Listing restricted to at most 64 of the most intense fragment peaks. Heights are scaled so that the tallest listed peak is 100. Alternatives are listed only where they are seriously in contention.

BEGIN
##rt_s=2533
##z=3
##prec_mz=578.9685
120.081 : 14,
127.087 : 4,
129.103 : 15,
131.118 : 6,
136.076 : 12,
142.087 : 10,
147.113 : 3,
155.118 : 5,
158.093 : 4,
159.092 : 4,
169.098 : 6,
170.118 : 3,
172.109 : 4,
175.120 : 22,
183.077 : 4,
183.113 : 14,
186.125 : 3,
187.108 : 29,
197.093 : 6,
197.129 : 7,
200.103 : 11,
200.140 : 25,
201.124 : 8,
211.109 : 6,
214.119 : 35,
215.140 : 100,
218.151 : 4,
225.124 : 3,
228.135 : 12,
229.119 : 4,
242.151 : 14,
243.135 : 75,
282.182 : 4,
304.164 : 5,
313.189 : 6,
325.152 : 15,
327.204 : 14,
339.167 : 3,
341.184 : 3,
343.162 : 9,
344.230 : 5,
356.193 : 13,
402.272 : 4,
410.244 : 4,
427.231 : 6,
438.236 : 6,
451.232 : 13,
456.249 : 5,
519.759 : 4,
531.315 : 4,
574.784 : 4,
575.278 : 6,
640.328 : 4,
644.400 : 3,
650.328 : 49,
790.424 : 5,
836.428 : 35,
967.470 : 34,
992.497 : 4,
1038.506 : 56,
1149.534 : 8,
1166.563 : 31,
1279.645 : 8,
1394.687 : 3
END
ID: LEVNLQAMK(+58.01)AQFER (75%)
Peaks accounted for: 215.140 [a2], 243.135 [b2], 1038.506 [y8], 650.328 [y5], 214.119 [int(VN)], 836.428 [y6], 967.470 [y7], 1166.563 [y9], 200.140 [int(NL-CO)], 175.120 [y1], 325.152 [int(EVN-H2O)], 120.081 [immonium F], 242.151 [int(LQ)], 327.204 [int(VNL)], 451.232 [y3], 356.193 [int(NLQ)], 228.135 [int(NL)], 200.103 [int(QA)], 343.162 [int(EVN)], 201.124 [int(EV-CO)], 1279.645 [y10], 1149.534 [y9-NH3], 313.189 [int(LQA)], 211.109 [int(EV-H2O)], 575.278 [y9-NH3^2], 438.236 [b4-H2O], 427.231 [int(NLQA)], 304.164 [y2], 456.249 [b4], 640.328 [y10^2], 574.784 [y9-H2O^2], 229.119 [int(EV)], 519.759 [y8^2], 172.109 [int(QA-CO)], 158.093 [y1-NH3], 225.124 [b2-H2O], 186.125 [int(VN-CO)]

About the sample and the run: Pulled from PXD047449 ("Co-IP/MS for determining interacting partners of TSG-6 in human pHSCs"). Sample from Homo sapiens. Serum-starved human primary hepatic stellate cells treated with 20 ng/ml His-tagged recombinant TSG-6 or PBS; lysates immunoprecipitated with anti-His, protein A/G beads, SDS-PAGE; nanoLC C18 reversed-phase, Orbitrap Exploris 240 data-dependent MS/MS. Sample details: material: primary hepatic stellate cells; treatment: vehicle (PBS); time: 2 h; extract: anti-His tag co-immunoprecipitation. For digestion, trypsin was used. Fragmentation technique: HCD.